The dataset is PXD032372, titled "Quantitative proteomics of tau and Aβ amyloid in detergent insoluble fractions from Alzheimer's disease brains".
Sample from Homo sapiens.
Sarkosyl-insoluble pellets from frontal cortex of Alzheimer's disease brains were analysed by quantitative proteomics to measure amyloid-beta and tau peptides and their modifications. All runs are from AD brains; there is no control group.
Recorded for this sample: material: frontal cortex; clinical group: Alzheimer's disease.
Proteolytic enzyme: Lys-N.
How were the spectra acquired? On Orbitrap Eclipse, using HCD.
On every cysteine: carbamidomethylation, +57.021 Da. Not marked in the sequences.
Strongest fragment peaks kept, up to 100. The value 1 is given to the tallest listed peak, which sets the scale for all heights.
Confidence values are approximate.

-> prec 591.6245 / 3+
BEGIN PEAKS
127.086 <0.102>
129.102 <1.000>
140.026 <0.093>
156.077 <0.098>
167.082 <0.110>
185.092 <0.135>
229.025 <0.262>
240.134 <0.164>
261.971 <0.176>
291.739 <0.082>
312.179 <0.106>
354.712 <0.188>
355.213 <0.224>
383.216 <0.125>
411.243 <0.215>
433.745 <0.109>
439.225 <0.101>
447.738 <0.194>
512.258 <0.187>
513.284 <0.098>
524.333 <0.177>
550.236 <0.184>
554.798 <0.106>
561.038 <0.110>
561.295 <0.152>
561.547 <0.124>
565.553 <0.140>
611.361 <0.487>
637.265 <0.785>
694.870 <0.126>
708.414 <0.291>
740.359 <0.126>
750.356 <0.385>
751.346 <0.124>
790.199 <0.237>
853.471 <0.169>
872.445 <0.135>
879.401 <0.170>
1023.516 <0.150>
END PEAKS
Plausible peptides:
#1 KLTDHGLEEISSCRQ (prob. 90%)
PTMs: only the fixed ones | Molecular formula: C72H121N23O27S | Monoisotopic mass: 1771.8523 Da | Error: -0.4 ppm | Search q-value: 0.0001 | Source protein: STAM-binding protein (STAMBP, O95630) | Residues: 378-392 | Species: Homo sapiens | Residues whose order the peaks leave open: K1-L7, S12-Q15
Peaks accounted for:
m/z 550.236: y4
m/z 637.265: y5 +S
m/z 750.356: y6 +I
m/z 879.401: y7 +E
m/z 383.216: b7++
m/z 447.738: b8++ +E
m/z 1023.516: b9 +E
m/z 512.258: b9++
m/z 439.225: b8-NH3++